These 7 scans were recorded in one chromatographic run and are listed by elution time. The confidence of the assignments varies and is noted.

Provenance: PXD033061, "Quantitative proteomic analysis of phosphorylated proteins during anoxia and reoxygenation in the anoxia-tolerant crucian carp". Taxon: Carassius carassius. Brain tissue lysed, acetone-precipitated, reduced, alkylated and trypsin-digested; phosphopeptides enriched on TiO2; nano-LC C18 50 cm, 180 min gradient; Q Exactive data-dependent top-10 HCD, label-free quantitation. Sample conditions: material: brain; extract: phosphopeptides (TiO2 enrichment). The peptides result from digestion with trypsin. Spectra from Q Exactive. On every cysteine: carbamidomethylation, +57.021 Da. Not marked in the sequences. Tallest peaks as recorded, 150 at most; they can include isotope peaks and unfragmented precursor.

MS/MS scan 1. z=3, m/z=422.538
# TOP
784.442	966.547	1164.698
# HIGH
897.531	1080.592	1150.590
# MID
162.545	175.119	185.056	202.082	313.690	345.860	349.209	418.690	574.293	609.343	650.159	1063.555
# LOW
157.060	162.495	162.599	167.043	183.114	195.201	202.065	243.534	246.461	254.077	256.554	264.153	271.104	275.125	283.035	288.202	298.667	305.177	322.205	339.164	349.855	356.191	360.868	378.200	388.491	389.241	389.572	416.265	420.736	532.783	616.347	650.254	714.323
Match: SNS[Phospho]LSAPRPTR - 98%
Share of listed intensity explained: 60%
Fragment annotation:
- 175.119: y1
- 185.056: b2-NH3
- 202.082: b2
- 271.104: b3-H3PO4
- 305.177: y5-NH3^2
- 313.690: y5^2
- 349.209: y6^2
- 356.191: y3-NH3
- 609.343: y5-NH3
- 784.442: y7
- 897.531: y8
- 966.547: y9-H3PO4
- 1080.592: y10-H3PO4

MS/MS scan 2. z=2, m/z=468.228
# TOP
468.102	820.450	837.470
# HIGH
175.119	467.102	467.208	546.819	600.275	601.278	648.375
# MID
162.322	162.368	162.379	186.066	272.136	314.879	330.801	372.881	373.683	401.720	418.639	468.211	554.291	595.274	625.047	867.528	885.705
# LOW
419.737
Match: none found

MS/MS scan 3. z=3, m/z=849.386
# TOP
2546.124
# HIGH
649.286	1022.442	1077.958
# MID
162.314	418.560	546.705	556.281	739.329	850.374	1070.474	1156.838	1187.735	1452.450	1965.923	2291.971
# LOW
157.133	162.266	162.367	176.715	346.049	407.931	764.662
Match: no reliable match

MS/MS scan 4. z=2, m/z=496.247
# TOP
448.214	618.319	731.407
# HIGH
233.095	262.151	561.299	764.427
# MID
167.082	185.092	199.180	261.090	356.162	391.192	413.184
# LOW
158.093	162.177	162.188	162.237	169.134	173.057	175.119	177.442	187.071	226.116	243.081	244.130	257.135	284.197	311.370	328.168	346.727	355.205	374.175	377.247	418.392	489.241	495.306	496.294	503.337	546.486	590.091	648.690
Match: no reliable match

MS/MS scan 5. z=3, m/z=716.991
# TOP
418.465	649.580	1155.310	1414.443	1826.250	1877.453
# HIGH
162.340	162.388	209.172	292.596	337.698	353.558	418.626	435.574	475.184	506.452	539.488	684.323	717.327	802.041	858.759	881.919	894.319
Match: no peptide assigned

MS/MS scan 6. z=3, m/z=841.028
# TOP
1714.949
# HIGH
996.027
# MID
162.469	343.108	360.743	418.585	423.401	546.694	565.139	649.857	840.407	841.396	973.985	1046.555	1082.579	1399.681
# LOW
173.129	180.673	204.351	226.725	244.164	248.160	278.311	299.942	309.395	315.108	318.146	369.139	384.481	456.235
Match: unassigned

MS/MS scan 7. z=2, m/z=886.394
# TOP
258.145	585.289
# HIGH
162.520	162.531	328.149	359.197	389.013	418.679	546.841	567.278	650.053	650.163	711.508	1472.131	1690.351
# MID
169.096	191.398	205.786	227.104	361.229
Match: unknown